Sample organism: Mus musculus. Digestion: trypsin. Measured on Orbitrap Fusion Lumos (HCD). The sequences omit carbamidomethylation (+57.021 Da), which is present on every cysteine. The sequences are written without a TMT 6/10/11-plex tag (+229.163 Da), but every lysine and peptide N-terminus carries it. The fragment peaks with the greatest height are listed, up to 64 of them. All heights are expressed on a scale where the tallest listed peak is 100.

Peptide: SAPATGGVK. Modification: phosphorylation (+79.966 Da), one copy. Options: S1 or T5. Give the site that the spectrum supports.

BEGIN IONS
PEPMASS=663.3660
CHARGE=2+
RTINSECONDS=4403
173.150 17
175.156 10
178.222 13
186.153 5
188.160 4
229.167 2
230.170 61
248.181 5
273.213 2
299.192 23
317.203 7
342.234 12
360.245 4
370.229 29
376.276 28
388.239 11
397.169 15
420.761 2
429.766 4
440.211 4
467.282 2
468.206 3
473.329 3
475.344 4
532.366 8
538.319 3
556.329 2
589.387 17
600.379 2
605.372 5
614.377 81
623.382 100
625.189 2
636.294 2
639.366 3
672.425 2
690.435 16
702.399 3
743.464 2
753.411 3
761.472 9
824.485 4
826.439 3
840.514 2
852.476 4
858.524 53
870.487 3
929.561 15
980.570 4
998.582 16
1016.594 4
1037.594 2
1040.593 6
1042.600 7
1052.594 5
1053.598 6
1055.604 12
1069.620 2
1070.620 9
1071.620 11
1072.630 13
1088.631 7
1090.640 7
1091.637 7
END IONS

What is seen for b1 at 397.169, y5 at 690.435 and y7 at 858.524 fits S1 and does not fit T5. The site is S1: S(+79.97)APATGGVK.

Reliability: very strong
Fragment ions: 376.276 y1, 475.344 y2, 532.366 y3, 589.387 y4, 690.435 y5, 761.472 y6, 858.524 y7, 429.766 y7²⁺, 929.561 y8, 397.169 b1, 468.206 b2, 636.294 b4, 672.425 y5-H2O, 743.464 y6-H2O, 840.514 y7-H2O, 420.761 y7-H2O²⁺, 370.229 b2-H3PO4, 467.282 b3-H3PO4, 538.319 b4-H3PO4, 639.366 b5-H3PO4, 753.411 b7-H3PO4, 852.476 b8-H3PO4, 440.211 a2, 614.377 parent-H3PO4²⁺, 230.170 tag ion